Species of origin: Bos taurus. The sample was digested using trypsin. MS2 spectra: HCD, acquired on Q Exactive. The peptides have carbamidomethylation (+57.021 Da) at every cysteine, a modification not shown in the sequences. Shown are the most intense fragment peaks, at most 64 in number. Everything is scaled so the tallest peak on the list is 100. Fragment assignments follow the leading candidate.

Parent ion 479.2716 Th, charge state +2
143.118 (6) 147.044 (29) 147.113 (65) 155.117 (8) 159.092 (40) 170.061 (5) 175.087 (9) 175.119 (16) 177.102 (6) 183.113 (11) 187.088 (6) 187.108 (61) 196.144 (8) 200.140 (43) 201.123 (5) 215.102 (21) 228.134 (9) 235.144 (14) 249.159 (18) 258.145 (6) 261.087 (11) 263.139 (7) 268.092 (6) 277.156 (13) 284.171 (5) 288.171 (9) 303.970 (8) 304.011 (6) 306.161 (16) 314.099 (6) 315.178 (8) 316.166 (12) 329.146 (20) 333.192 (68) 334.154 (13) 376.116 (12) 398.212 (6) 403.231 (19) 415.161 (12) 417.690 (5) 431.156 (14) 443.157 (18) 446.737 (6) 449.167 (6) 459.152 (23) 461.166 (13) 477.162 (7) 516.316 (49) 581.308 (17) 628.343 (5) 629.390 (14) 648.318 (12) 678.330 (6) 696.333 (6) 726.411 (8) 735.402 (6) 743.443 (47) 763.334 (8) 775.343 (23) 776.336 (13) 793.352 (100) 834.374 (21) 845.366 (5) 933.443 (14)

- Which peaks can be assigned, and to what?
  - y1 +R, 175.119
- y3 +VE, 403.231
- y4 +L, 516.316
- y6 +NI, 743.443
- b2 +DV, 215.102
- b3 +N, 329.146
- y6-NH3, 726.411
- a2, 187.108

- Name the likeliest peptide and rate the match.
    DVNILVER | confident